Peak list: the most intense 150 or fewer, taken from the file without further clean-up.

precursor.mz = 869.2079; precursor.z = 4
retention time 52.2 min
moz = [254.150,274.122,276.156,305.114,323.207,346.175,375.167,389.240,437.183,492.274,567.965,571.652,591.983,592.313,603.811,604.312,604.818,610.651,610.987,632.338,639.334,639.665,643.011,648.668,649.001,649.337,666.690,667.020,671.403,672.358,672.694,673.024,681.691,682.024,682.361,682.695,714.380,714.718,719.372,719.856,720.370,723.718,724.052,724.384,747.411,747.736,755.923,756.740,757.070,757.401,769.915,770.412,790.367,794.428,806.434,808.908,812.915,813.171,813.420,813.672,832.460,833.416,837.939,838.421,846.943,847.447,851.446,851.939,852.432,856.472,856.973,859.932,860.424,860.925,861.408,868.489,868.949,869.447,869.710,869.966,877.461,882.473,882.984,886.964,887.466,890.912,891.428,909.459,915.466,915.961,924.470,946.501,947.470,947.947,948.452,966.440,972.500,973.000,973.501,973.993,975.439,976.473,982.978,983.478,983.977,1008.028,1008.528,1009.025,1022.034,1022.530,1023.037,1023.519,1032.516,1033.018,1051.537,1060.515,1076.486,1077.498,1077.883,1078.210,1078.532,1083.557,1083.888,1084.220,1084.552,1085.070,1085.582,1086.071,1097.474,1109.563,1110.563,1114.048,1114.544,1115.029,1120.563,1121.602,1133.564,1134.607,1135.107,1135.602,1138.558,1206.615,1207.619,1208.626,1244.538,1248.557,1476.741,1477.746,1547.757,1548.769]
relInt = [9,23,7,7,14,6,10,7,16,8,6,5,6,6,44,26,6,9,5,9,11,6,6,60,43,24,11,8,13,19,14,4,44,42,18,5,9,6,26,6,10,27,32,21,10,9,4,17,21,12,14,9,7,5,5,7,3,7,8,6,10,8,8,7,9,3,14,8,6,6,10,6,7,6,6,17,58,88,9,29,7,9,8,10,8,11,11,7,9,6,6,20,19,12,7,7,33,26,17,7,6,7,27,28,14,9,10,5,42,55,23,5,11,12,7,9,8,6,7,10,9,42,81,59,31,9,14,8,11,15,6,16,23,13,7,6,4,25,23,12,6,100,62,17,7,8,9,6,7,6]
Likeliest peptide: PKPPKPGQVAAHFTLGHYAGNVPYNISGWLEK
Confidence in the match: 0.99
Modified residues: none | Formula: C163H241N43O42 | Monoisotopic mass: 3472.8044 Da | Precursor error: -0.6 ppm | Matched intensity: 37% | Backbone bonds with an ion: 15 of 31 | Source protein: Myosin heavy chain, muscle (PSYICH_LOCUS1747, A0A9P0CBR1) | Residues: 565-596 | Protein's organism: Psylliodes chrysocephalus | Neutral mass: 3472.802 Da | Residues whose order the peaks leave open: P1-K2, P4-H12, F13-G16, H17-Y18, G20-N21, G28-W29, E31-K32
Matched peaks:
  1206.615 y10
  1083.888 y30+++ isotope
  1207.619 y10 isotope
  1084.220 y30+++ 2nd isotope
  603.811 y10++
  1083.557 y30+++
  724.052 b21+++ isotope
  1084.552 y30+++ 3rd isotope
  723.718 b21+++
  604.312 y10++ isotope
  719.372 y6
  1134.607 b22++
  1135.107 b22++ isotope
  757.070 b22+++ isotope
  724.384 b21+++ 2nd isotope
  946.501 y8
  1208.626 y10 2nd isotope
  756.740 b22+++
  1109.563 y9
  323.207 b3
  1135.602 b22++ 2nd isotope
  757.401 b22+++ 2nd isotope
  666.690 b19+++
  375.167 PYN internal
  832.460 y7
  720.370 y6 isotope
  632.338 y5
  1085.070 b21++
  915.466 y16-H2O++
  1476.741 y13
  667.020 b19+++ isotope
  276.156 y2
  389.240 y3
  1051.537 y19-NH3++
  604.818 y10++ 2nd isotope
  1477.746 y13 isotope
  924.470 y16++
  643.011 b18+++
  915.961 y16-H2O++ isotope
  1110.563 y9 isotope
  1133.564 y20++

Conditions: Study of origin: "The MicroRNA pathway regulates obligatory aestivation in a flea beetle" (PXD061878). Sampled organism(s): Psylliodes chrysocephalus. Conditions of this sample: material: whole body, adult females (pool of 4). The digest was prepared with trypsin. Fragmentation was carried out by HCD, with Q Exactive as the instrument.